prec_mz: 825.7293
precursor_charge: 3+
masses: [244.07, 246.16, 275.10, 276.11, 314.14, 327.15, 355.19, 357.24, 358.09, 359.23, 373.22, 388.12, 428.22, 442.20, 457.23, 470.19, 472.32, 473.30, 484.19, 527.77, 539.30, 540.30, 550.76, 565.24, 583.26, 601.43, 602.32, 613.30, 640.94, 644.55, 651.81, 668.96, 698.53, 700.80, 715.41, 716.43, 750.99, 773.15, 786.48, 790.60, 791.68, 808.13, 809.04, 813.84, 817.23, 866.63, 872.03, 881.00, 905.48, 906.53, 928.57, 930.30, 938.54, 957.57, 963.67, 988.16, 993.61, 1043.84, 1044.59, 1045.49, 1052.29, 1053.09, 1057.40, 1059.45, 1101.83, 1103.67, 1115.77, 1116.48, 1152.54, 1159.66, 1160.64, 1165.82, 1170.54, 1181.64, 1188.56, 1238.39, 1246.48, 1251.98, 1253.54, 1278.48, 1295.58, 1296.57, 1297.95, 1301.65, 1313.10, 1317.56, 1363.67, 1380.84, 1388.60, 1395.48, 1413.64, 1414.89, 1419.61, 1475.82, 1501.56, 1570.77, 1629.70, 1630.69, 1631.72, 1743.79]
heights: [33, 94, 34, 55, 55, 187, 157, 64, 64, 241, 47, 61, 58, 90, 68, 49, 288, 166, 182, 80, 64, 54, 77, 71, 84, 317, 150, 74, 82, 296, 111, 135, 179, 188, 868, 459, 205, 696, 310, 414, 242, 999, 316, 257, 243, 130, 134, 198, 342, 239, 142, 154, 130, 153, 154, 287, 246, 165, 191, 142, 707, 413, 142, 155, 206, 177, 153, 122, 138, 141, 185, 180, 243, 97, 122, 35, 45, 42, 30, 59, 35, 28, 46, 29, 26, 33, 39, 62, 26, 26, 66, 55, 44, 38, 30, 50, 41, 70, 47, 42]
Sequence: ESGVEEE[Carbamidomethyl]EELKDSEINEILAR
Chance of being right: 0.45
Not ruled out: ESGVEEEE[Carbamidomethyl]ELKDSEINEILAR, 0.15; ESGVEEEEE[Carbamidomethyl]LKDSEINEILAR, 0.10; ESGVEE[Carbamidomethyl]EEELKDSEINEILAR, 0.05
Peaks accounted for (best match):
y6: 715.41
y17++: 1052.29
y5: 601.43
y11++: 644.55
y4: 472.32
b17-H2O++: 993.61
b7: 817.23
y3: 359.23
y18++: 1101.83
b13-H2O++: 750.99
b15++: 881.00
y9: 1044.59
y12++: 700.80
b5-H2O: 484.19
b4-H2O: 355.19
b18++: 1059.45
b19++: 1115.77
y8: 957.57
y5 isotope: 602.32
b9-H2O: 1057.40
y9 isotope: 1045.49
y10: 1159.66
b15-H2O++: 872.03
b10: 1188.56
y2: 246.16
y5-H2O: 583.26
b6-H2O: 613.30
b14-NH3: 1630.69
b12-H2O: 1413.64
b4: 373.22
b14-NH3 isotope: 1631.72
b15-NH3: 1743.79
b14-H2O: 1629.70

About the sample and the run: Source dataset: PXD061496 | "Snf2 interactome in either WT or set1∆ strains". Derived from Saccharomyces cerevisiae. Experimental condition: material: Snf2-GFP affinity purification; extract: GFP nanobody pull-down, in-gel trypsin digest. Proteolytic enzyme: trypsin. The mass spectrometer was Orbitrap Fusion. Low-resolution MS/MS; allow 0.5 m/z on fragment masses.